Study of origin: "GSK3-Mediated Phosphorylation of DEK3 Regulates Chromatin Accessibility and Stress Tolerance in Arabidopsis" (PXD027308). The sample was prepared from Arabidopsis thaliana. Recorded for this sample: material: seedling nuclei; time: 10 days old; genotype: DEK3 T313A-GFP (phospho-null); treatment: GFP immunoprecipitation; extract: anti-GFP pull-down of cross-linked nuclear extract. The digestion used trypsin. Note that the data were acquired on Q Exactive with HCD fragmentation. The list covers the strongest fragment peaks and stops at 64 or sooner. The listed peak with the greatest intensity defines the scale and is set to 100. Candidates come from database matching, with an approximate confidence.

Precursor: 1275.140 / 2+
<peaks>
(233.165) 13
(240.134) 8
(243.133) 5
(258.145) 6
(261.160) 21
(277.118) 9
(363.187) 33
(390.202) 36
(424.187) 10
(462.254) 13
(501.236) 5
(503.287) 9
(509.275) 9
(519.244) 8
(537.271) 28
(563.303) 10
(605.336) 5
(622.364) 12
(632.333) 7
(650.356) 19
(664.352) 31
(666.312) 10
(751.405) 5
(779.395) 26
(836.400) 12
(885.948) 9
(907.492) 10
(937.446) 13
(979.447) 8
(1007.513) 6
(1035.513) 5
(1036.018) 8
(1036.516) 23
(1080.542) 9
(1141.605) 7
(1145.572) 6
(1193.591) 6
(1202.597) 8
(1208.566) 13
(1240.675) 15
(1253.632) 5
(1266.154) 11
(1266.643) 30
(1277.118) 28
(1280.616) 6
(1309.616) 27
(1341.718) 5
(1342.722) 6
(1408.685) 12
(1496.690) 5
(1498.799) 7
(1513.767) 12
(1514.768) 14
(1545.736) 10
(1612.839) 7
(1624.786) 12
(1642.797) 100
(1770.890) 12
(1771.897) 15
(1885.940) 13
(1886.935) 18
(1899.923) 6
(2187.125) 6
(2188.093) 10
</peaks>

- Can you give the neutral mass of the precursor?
  2548.265 Da = 2 × (m/z − 1.00728).

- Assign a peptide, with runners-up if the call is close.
  #1 LFEFLEKPHVTGDVTGDTTVSEK (prob. 0.99)

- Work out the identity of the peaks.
  233.165  a2
243.133  internal LE
258.145  y2-H2O
261.160  b2
277.118  internal FE
363.187  y3
390.202  b3
424.187  internal FEF
462.254  y4
509.275  a4
519.244  internal EFLE
537.271  b4
563.303  y5
622.364  a5
650.356  b5
664.352  y6
751.405  a6
779.395  b6
836.400  y8
885.948  b16++
907.492  b7
937.446  y9
1035.513  b19-H2O++
1036.018  b19-H2O++ iso1
1036.516  y10
1080.542  y20++
1141.605  b9
1208.566  y12
1240.675  b10
1266.643  parent-NH3++
1309.616  y13
1341.718  b11
1342.722  b11 iso1
1408.685  y14
1513.767  b13
1514.768  b13 iso1
1545.736  y15
1612.839  b14
1624.786  y16-H2O
1642.797  y16
1770.890  b16
1771.897  b16 iso1
1885.940  b17
1886.935  b17 iso1
1899.923  y18

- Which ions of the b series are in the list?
  b2, b3, b4, b5, b6, b7, b9, b10, b11, b13, b14, b16 and b17.

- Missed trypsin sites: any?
  None.